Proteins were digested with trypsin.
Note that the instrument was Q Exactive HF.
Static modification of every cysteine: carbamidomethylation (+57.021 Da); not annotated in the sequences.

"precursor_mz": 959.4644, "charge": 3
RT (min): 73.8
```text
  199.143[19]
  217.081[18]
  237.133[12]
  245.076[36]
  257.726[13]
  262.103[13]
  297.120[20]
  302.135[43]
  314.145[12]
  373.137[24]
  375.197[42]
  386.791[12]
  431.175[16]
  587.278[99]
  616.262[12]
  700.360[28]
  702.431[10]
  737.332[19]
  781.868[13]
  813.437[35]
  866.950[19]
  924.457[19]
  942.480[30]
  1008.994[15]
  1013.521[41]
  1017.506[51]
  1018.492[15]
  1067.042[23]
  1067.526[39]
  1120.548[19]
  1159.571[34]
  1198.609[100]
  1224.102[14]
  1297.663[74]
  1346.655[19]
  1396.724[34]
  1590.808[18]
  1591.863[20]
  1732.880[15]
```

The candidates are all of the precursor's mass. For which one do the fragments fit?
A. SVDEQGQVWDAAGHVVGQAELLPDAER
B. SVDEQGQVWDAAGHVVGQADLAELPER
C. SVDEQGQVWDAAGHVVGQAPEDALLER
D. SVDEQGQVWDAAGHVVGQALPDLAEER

Choice A (SVDEQGQVWDAAGHVVGQAELLPDAER).

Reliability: confident, 99%
Explained peaks: 1198.609: y_11+, 587.278: y_5+, 1297.663: y_12+, 1017.506: y_19++, 302.135: b_3+, 375.197: y_3+, 1013.521: y_9+, 245.076: DE internal, 813.437: y_7+, 1396.724: y_13+, 1159.571: y_22++, 942.480: y_8+, 700.360: y_6+, 1067.042: y_20++, 866.950: y_17++, 924.457: y_18++, 199.143: VV internal, 217.081: DE-CO internal, 1590.808: y_15+, 431.175: b_4+, 1008.994: y_19-NH3++, 1732.880: y_17+, 237.133: HV internal, 616.262: b_6+, 314.145: QGQ internal